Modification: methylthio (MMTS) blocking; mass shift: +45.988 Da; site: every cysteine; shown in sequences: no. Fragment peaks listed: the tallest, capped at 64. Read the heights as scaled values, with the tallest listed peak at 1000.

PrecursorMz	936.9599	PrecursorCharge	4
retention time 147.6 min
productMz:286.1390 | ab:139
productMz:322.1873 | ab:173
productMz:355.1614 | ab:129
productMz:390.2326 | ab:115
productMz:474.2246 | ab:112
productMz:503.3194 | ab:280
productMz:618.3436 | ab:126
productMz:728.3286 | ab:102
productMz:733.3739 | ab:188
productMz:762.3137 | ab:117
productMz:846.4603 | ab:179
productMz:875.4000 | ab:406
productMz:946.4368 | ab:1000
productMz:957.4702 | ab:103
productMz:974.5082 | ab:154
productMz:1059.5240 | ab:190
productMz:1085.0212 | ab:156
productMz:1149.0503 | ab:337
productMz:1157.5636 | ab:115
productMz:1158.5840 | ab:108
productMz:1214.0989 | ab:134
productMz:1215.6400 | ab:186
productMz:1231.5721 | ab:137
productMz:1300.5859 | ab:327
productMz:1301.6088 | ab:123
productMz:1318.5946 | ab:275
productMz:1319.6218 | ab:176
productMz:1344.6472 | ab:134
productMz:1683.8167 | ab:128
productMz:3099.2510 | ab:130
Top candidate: LAHYENFALGDSIQQEFVHNTDIQQLDDLKDK
Reliability: 90%
Mods: none; Elemental formula: C165H250N44O56; Calculated mass: 3743.8067 Da; Precursor error: +1.0 ppm; Matched intensity: 81%; Cleavages seen: 15 of 31; From protein: Folic acid synthesis protein FOL1 (FOL1, P53848); Residues: 653-684; Taxon: Saccharomyces cerevisiae; Order not fixed by the main ion series: L1-H3, Y4-N6, G10-D11, I13-N20, T21-D22, I23-Q24, K30-K32
What each peak is: int LGD = 286.1390, b3 = 322.1873, y3 = 390.2326, y4 = 503.3194, y5 = 618.3436, b6 = 728.3286, y6 = 733.3739, y7 = 846.4603, b7 = 875.4000, b8 = 946.4368, y25+++ = 957.4702, y8 = 974.5082, b9 = 1059.5240, y18-NH3++ = 1085.0212, b20-NH3++ = 1149.0503, b20++ = 1157.5636, y20++ = 1214.0989, y10 = 1215.6400, b11 = 1231.5721, b12-H2O = 1300.5859, b12 = 1318.5946

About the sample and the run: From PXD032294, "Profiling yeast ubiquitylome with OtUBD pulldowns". Sample species: Saccharomyces cerevisiae. The sample: material: whole cell lysate, affinity pulldown eluate; medium: YPD; time: mid-exponential phase. Protein digestion was performed with trypsin. Data acquired on Q Exactive.